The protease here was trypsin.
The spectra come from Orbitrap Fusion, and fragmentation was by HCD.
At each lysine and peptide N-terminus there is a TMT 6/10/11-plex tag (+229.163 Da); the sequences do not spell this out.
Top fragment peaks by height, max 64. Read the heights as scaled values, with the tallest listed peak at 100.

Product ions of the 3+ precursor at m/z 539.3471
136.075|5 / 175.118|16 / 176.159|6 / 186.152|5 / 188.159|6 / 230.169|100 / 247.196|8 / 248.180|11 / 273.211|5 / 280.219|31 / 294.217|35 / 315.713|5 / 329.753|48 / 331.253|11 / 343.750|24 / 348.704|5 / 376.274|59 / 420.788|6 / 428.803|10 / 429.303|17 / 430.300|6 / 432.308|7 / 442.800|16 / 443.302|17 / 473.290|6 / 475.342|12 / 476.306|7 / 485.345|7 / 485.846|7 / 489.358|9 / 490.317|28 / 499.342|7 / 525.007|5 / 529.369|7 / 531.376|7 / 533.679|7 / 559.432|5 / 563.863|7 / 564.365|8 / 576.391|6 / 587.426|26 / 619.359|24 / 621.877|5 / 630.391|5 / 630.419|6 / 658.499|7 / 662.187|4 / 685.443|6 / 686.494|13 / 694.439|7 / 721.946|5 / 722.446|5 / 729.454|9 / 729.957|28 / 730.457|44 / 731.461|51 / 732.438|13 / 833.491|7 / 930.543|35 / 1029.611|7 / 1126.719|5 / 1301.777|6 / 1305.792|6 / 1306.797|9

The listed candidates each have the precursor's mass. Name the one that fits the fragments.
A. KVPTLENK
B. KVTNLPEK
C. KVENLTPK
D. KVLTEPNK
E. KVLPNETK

It is A, KVPTLENK.

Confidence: 0.99
Fragment assignments: whole tag (230.169), y1 (376.274), b1^2+ (294.217), y6 (930.543), y2 (490.317), b1 (587.426), b2^2+ (343.750), y3 (619.359), b4^2+ iso1 (443.302), b4^2+ (442.800), b2 (686.494), y4 (732.438), b6^2+ iso1 (564.365), a2 (658.499), y5 (833.491), b6^2+ (563.863), y7 (1029.611), b5^2+ (499.342), y2-NH3 (473.290), a1 (559.432), b6 (1126.719)